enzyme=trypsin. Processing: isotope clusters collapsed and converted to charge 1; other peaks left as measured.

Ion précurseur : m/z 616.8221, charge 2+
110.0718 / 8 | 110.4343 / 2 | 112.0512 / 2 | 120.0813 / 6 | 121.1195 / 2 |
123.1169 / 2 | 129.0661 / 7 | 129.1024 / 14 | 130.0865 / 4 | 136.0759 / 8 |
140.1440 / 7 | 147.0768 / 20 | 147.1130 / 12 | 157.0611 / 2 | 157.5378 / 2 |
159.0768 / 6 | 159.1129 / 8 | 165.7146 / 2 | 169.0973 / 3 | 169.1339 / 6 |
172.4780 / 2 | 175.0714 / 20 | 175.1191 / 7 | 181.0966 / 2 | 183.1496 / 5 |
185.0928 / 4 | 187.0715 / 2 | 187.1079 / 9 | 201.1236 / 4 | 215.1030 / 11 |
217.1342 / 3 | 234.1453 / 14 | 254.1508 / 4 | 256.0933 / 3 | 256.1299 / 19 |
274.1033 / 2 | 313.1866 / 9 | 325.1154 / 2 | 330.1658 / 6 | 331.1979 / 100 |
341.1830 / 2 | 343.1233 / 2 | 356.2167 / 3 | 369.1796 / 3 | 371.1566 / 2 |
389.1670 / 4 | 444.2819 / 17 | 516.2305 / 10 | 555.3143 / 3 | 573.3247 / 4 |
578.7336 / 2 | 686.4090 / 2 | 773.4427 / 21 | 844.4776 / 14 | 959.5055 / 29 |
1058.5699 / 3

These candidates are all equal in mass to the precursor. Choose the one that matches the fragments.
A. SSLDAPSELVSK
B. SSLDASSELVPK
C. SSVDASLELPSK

The answer is C.

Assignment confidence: confident
Peak labels: y3 at 331.1979, y9 at 959.5055, y7 at 773.4427, a2 at 147.0768, b2 at 175.0714, b3-H2O at 256.1299, y4 at 444.2819, y1-H2O at 129.1024, y8 at 844.4776, y2 at 234.1453, y1 at 147.1130, internal VD at 215.1030, internal SV at 187.1079, y3-H2O at 313.1866, internal SV-CO at 159.1129, internal AS at 159.0768, internal SLE at 330.1658, y5 at 573.3247, internal SL at 201.1236, y1-NH3 at 130.0865, internal PS at 185.0928, b4 at 389.1670, y5-H2O at 555.3143, internal SV-H2O at 169.0973, internal DAS-H2O at 256.0933, internal LEL at 356.2167, y10 at 1058.5699, y6 at 686.4090, b4-H2O at 371.1566, internal DA at 187.0715, internal DAS at 274.1033, b2-H2O at 157.0611